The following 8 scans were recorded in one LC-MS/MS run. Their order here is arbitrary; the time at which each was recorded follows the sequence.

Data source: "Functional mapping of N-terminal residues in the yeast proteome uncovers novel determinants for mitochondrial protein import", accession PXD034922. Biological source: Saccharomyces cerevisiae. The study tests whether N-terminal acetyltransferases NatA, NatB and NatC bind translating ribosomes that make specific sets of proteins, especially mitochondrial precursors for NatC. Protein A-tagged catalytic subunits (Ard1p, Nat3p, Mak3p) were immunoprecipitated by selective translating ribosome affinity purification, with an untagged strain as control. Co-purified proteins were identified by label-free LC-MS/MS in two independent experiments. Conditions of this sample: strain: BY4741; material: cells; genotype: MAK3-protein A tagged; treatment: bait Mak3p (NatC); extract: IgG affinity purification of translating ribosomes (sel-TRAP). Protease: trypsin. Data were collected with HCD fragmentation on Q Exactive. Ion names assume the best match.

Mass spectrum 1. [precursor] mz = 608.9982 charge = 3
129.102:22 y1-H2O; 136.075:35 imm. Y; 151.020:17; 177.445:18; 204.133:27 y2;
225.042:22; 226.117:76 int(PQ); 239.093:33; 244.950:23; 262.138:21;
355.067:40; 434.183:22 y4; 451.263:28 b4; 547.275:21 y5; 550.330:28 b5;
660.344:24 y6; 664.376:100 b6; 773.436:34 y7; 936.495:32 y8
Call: HTLVVNPQYLILDDGK [high]
Recorded at 55.2 min

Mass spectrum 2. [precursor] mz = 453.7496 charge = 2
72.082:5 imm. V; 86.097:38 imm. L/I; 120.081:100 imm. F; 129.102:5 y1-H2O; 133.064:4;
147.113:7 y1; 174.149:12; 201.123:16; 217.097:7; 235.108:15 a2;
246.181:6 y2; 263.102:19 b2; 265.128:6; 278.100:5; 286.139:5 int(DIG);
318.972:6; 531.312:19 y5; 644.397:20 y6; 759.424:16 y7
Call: FDIGDLVK [high]
Recorded at 61.0 min

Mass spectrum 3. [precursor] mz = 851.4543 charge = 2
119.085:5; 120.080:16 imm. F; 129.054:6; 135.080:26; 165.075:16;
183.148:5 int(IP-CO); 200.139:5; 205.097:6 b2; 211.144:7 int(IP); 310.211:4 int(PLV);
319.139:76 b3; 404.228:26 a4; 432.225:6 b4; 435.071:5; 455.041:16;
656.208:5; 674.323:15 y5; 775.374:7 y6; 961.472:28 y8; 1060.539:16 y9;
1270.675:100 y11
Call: FGNIPLVSVTPWSER [high]
Recorded at 68.9 min

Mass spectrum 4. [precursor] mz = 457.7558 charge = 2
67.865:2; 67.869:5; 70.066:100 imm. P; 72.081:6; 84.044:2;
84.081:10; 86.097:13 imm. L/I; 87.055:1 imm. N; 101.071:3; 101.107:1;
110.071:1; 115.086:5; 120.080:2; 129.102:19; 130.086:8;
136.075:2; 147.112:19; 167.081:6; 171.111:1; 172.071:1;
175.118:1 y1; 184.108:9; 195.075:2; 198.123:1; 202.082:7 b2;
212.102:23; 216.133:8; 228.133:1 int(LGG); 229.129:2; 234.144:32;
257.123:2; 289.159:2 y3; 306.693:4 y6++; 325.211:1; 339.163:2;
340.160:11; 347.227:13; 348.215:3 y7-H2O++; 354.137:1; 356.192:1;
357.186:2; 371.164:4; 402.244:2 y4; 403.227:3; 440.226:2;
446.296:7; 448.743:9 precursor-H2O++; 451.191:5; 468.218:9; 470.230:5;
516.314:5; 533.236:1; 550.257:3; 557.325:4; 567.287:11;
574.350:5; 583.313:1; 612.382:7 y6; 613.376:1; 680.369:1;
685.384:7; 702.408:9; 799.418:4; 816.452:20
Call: SNTPLLGGR [fairly high]
Recorded at 26.3 min

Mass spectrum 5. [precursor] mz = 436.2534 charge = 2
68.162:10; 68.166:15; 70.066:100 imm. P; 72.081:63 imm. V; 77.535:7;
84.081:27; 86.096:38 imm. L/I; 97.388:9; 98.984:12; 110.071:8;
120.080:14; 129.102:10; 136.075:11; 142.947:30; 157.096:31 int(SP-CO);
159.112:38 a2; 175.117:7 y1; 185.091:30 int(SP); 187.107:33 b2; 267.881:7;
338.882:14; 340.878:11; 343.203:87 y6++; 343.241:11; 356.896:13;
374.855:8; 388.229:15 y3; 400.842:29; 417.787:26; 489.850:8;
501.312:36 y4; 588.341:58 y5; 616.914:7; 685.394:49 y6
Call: VSPSLVNR [high]
Recorded at 21.3 min

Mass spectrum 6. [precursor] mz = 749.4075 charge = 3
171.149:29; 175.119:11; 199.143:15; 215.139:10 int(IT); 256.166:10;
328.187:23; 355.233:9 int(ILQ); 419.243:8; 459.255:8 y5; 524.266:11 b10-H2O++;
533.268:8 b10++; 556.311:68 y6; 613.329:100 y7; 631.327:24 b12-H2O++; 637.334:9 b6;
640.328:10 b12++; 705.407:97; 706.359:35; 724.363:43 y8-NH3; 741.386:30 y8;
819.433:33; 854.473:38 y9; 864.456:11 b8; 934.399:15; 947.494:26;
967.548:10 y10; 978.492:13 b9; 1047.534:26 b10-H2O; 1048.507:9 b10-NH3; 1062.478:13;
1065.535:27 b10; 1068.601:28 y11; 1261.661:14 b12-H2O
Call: TAVEHVLNNSITILQGPPGTGK [high]
Recorded at 54.1 min

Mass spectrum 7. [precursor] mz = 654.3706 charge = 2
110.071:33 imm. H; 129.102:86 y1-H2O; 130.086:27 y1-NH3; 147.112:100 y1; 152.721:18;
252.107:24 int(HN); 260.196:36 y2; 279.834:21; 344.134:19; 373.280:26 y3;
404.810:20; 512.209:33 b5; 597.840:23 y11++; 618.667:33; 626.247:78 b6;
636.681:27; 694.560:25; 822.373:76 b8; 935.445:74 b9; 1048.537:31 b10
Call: (ac)-ASSSHNPVILLK [high]
Recorded at 43.2 min

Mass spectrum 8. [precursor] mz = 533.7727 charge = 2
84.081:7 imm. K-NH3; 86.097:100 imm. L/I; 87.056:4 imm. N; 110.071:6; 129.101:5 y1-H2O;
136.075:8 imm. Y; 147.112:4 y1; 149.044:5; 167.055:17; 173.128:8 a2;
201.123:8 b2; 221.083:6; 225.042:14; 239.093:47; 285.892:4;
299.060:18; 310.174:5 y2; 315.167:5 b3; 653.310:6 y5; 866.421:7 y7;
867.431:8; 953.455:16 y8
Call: ISNVLDDYK [high]
Recorded at 38.0 min